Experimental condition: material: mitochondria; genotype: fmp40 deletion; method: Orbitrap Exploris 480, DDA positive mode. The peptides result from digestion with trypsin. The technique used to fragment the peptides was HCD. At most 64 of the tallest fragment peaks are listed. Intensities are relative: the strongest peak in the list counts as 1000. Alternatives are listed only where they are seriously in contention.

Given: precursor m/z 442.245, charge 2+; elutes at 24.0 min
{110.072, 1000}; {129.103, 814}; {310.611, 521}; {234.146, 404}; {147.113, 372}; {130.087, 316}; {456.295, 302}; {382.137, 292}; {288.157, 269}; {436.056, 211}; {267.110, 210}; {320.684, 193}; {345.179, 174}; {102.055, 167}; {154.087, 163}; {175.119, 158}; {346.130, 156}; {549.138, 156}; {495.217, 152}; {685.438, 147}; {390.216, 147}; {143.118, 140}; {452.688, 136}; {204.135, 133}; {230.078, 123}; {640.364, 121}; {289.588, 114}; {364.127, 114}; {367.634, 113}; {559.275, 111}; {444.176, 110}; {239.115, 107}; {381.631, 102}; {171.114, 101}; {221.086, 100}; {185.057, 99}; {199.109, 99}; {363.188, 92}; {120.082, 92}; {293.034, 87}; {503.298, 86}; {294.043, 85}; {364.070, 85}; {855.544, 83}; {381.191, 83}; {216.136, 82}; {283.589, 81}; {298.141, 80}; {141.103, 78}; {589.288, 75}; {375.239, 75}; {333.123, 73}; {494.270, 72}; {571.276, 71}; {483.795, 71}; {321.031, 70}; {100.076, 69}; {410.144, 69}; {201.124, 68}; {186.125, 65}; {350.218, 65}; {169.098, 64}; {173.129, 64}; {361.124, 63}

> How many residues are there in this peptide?
8 residues in total.

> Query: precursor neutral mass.
882.475 Da, calculated as (m/z − 1.00728) × 2.

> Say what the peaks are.
110.072: immonium H | 129.103: y1-H2O | 130.087: y1-NH3 | 147.113: y1 | 186.125: y2-H2O | 204.135: y2 | 216.136: a3 | 320.684: y5++ | 350.218: internal-VHL | 381.191: b4 | 390.216: y3 | 494.270: b5 | 503.298: y4 | 640.364: y5

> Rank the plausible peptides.
GSVHLWGK - confident, 99%

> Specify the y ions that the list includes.
y1, y2, y3, y4 and y5.